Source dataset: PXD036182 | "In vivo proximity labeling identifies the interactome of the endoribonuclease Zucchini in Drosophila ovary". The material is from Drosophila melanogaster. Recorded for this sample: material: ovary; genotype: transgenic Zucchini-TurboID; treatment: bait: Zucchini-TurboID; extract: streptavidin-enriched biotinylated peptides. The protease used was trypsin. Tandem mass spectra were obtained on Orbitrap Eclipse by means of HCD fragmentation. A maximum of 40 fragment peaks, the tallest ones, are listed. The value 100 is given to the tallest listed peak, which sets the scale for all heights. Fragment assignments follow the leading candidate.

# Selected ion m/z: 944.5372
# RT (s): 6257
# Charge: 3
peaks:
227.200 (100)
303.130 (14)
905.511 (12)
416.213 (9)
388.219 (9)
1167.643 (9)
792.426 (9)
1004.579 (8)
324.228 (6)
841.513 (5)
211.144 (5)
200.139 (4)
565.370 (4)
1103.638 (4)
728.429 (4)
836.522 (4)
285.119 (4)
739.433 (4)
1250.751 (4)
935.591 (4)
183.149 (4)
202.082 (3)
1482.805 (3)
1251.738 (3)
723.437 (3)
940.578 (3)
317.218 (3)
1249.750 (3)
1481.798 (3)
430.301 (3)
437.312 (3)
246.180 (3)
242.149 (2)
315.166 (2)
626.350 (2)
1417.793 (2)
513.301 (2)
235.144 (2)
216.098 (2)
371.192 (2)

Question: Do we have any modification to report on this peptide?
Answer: Yes, it has oxidation on M22.

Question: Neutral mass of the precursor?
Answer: The neutral mass is 2830.590 Da, from (m/z − 1.00728) × 3.

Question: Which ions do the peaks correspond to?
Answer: 246.180 is y(2) +VK | 317.218 is y(3) +A | 430.301 is y(4) +L | 792.426 is y(7) +SQM[+15.9949] | 905.511 is y(8) +I | 1004.579 is y(9) +V | 1167.643 is y(10) +Y | 1481.798 is y(13) +SNL | 303.130 is b(3) +TSN | 416.213 is b(4) +I | 626.350 is b(6) +PI | 739.433 is b(7) +I | 1251.738 is b(12) | 728.429 is y(7)-64 | 841.513 is y(8)-64 | 940.578 is y(9)-64 | 1103.638 is y(10)-64 | 1417.793 is y(13)-64 | 285.119 is b(3)-18 | 388.219 is a(4) | 315.166 is internal-SNI | 324.228 is internal-IPI | 437.312 is internal-IPII | 565.370 is internal-PIILQ | 1482.805 is y(13) 13C

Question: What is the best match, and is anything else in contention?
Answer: TSNIPIILQSALVSNLYVISQM[+15.9949]LAVK
Certainty: 0.99
Runners-up: nothing close

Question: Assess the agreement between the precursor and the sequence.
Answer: Calc. m/z 944.5365, error +0.7 ppm.

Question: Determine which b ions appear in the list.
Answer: b3, b4, b6, b7 and b12.

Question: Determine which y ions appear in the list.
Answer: y2, y3, y4, y7, y8, y9, y10 and y13.

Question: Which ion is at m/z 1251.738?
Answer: At m/z 1251.738 the ion is b(12), which denotes the first 12 residues (TSNIPIILQSAL), charge 1+.